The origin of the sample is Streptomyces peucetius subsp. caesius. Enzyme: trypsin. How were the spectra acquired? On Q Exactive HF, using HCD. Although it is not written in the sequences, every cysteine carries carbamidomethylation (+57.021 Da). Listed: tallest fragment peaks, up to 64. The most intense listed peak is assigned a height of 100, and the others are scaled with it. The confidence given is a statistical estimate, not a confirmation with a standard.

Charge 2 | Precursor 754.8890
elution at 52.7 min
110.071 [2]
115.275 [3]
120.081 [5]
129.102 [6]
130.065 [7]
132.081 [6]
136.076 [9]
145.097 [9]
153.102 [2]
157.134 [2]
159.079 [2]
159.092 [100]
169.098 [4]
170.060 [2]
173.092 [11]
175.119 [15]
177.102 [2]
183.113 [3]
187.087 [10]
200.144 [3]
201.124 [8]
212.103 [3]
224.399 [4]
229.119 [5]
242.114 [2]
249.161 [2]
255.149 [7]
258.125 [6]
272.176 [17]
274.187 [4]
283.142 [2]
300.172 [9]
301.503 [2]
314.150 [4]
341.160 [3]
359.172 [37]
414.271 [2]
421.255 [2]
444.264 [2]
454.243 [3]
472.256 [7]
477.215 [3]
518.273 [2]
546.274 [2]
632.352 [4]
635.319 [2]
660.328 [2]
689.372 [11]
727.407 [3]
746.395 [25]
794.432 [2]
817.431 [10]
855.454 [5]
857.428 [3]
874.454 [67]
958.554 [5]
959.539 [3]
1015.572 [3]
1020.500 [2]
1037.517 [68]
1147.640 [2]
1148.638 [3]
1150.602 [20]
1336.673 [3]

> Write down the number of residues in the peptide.
Residues: 14.

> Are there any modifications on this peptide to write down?
No, nothing to report.

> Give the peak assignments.
120.081 Imm-F
136.076 Imm-Y
145.097 a2
159.092 Imm-W
173.092 b2
175.119 y1
212.103 internal PN
258.125 internal AW
272.176 internal WL-CO
274.187 y2
283.142 internal AGGP
300.172 internal WL
341.160 b3-H2O
359.172 b3
421.255 y3
444.264 a4
454.243 b4-H2O
472.256 b4
518.273 y4-NH3
632.352 y5
635.319 b5
660.328 y12-NH3++
689.372 y6
746.395 y7
817.431 y8
857.428 y9-NH3
874.454 y9
1020.500 y10-NH3
1037.517 y10
1150.602 y11
1336.673 y12

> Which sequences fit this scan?
TAWLYGAGGPNFVR
How sure: near certain
Runners-up: none in contention